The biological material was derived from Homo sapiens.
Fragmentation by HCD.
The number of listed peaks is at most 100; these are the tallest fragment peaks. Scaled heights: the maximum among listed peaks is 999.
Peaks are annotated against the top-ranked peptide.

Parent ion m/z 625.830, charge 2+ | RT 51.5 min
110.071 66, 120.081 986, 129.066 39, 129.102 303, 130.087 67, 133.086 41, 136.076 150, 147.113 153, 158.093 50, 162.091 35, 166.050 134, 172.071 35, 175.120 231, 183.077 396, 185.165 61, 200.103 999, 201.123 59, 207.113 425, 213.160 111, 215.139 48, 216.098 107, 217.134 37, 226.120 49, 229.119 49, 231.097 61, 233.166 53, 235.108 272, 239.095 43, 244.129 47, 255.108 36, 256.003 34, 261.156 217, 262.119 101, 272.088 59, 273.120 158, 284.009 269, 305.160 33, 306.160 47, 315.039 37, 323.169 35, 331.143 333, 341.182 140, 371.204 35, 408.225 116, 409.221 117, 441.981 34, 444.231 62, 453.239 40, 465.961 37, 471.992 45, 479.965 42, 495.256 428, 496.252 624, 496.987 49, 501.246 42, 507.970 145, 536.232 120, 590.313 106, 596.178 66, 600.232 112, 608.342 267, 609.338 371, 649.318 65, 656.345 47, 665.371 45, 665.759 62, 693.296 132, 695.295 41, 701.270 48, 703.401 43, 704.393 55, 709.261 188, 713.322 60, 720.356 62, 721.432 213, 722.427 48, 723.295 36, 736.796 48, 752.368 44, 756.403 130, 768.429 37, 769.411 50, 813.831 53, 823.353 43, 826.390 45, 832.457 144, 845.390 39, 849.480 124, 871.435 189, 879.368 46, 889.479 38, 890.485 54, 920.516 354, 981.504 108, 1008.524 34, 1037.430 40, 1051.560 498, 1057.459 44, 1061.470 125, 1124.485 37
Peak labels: y1 (147.11), y2 (261.16), y3 (408.23), y4 (495.26), y5 (608.34), y6 (721.43), y7 (849.48), y8 (920.52), y9 (1051.56), y10^2+ (590.31), b2 (200.10), b3 (331.14), b7 (756.40), y1-H2O (129.10), y1-NH3 (130.09), y2-NH3 (244.13), y6-NH3 (704.39), y7-NH3 (832.46), b2-NH3 (183.08), internal-LS (201.12), internal-SF-CO (207.11), internal-SF (235.11), internal-FN (262.12), imm(F) (120.08)
Best hit: AQMAQILSFNK
Estimated probability: 90%
Next best: none close
Elemental formula: C55H91N15O16S
Calculated mass: 1249.6489 Da
Intensity explained: 53%
Cleavages seen: 10 of 10
Protein: Serpin B6 (SERPINB6, P35237)
Residues: 51-61
Taxon: Homo sapiens
Observed mass: 1249.645 Da
Order not fixed by the main ion series: none